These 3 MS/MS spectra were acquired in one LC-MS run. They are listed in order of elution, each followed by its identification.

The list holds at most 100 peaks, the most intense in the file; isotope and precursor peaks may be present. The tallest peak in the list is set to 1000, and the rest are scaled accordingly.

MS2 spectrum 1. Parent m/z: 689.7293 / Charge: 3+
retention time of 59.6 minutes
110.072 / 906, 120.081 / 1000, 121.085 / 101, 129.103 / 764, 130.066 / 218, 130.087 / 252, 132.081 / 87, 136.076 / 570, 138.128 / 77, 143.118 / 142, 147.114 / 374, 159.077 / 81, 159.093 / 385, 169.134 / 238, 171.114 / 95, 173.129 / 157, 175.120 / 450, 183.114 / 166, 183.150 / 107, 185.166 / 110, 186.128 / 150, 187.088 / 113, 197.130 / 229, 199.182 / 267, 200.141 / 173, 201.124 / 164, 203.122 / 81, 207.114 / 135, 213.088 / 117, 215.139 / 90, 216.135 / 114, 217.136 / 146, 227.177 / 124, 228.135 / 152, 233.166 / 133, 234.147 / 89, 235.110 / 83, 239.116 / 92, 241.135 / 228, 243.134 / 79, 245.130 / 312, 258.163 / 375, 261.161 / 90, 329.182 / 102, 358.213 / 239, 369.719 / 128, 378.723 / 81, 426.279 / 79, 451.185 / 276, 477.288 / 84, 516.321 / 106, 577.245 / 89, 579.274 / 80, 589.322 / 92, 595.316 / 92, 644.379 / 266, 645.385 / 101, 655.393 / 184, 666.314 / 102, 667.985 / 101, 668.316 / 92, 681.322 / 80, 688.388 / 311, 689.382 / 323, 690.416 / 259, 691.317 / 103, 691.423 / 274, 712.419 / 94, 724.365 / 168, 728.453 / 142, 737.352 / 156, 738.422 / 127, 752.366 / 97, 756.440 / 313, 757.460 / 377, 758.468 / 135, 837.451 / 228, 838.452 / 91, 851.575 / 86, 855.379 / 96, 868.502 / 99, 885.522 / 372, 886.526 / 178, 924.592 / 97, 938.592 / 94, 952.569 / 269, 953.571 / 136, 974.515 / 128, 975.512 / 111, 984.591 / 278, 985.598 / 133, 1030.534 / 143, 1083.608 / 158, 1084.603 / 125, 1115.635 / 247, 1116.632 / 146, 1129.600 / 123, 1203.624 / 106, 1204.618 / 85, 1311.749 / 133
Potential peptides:
  RAVLTNTPVMVQIQELVR (high, 99%)
Precursor error: -0.5 ppm | Observed mass: 2066.166 Da
Ion assignments: 175.12 y(1); 329.18 int LTN; 369.72 b(7)-H2O++; 378.72 b(7)++; 516.32 y(4); 644.38 y(5); 645.39 y(5) iso1; 655.39 b(6); 712.42 b(13)++; 738.42 b(7)-H2O; 756.44 b(7); 757.46 y(6); 758.47 y(6) iso1; 868.50 y(7)-NH3; 885.52 y(7); 886.53 y(7) iso1; 952.57 b(9); 953.57 b(9) iso1; 984.59 y(8); 985.60 y(8) iso1; 1083.61 b(10); 1084.60 b(10) iso1; 1115.64 y(9); 1116.63 y(9) iso1; 1311.75 y(11)
Probably co-isolated: HTDVLDAITQHLEIGSYR/3 at m/z 690.02, with 239.12 b(2); 681.32 b(6); 724.37 y(6); 752.37 b(7); 837.45 y(7); 974.52 y(8); 1203.62 y(10)

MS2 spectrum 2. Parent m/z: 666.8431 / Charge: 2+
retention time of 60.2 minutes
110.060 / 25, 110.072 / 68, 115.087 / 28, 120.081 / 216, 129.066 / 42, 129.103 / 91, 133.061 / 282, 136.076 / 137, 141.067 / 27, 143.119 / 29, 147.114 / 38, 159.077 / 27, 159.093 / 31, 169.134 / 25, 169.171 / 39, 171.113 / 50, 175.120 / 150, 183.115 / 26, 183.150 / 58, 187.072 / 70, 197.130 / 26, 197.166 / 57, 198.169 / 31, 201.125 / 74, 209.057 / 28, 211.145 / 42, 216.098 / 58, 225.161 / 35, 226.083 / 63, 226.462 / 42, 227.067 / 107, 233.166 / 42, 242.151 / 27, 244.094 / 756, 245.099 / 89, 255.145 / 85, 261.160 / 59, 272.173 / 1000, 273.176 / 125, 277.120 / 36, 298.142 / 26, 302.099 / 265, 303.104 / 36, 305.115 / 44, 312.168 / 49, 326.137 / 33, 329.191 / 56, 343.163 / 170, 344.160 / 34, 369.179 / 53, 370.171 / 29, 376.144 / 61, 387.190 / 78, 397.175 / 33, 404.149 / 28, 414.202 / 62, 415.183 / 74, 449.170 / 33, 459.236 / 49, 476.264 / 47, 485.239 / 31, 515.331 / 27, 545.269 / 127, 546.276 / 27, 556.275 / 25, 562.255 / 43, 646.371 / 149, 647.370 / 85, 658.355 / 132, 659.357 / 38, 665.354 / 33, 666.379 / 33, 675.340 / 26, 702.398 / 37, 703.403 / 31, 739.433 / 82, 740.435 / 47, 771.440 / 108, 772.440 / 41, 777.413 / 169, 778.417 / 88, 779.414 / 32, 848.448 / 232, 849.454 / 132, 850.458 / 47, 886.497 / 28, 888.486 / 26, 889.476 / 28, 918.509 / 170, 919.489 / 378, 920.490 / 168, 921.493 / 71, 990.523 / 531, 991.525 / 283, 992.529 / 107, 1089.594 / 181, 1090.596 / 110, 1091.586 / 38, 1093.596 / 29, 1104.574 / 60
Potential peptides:
  DQVAAAMGIFGPR (high, 99%)
Precursor error: +4.5 ppm | Observed mass: 1331.672 Da
Ion assignments: 120.08 immonium F; 143.12 int VA-CO; 171.11 int VA; 175.12 y(1); 216.10 a(2); 226.08 b(2)-H2O; 227.07 b(2)-NH3; 233.17 int IF-CO; 242.15 int VAA; 244.09 b(2); 245.10 b(2) iso1; 255.15 y(2)-NH3; 261.16 int IF; 272.17 y(2); 273.18 y(2) iso1; 312.17 y(3)-NH3; 326.14 b(3)-NH3; 343.16 b(3); 397.18 b(4)-NH3; 414.20 b(4); 459.24 y(4)-NH3; 476.26 y(4); 485.24 b(5); 556.28 b(6); 646.37 y(6); 647.37 y(6) iso1; 777.41 y(7); 778.42 y(7) iso1; 779.41 y(7) iso2; 848.45 y(8); 849.45 y(8) iso1; 850.46 y(8) iso2; 919.49 y(9); 920.49 y(9) iso1; 921.49 y(9) iso2; 990.52 y(10); 991.53 y(10) iso1; 992.53 y(10) iso2; 1089.59 y(11); 1090.60 y(11) iso1

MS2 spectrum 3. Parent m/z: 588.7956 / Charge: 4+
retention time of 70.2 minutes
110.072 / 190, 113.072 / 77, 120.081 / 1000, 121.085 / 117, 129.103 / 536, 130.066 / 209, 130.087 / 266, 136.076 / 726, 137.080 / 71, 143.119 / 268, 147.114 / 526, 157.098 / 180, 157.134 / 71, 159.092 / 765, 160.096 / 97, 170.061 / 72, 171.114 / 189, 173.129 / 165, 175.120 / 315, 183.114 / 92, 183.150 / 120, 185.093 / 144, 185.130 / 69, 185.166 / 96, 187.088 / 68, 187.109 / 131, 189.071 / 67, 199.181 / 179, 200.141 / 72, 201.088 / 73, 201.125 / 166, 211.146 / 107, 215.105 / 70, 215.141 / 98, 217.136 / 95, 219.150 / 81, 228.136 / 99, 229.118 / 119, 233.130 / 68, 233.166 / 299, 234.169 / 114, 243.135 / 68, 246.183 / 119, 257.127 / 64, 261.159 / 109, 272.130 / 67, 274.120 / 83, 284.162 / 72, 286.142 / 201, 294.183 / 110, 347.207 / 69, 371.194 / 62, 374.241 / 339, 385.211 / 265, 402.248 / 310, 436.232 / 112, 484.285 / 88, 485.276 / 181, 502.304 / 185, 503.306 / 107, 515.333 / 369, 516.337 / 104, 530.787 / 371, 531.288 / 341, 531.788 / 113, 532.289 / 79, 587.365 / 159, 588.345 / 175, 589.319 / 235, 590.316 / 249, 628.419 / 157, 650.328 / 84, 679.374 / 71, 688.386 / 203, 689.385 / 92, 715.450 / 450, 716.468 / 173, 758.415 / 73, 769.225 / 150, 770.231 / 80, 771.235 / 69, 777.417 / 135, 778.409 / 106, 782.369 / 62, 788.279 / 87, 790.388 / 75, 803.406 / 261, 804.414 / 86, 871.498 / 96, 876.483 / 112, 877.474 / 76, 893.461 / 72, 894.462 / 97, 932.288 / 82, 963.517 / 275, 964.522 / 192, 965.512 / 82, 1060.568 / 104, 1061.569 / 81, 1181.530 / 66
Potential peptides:
  VGLDVAEAQHLMDGLDWQGAVK (fairly high, 90%)
Precursor error: -2.0 ppm | Observed mass: 2351.153 Da
Ion assignments: 110.07 immonium H; 129.10 a(2); 130.09 y(1)-NH3; 147.11 y(1); 157.10 b(2); 159.09 immonium W; 160.10 immonium W iso1; 228.14 int GAV; 246.18 y(2); 257.13 int QGA; 286.14 int GLD; 371.19 int VAEA; 374.24 y(4); 385.21 b(4); 484.29 b(5); 485.28 y(5)-NH3; 502.30 y(5); 503.31 y(5) iso1; 688.39 y(6); 689.39 y(6) iso1; 790.39 y(14)-H2O++; 803.41 y(7); 804.41 y(7) iso1

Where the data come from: For digestion, trypsin was used. Peptides were fragmented with HCD.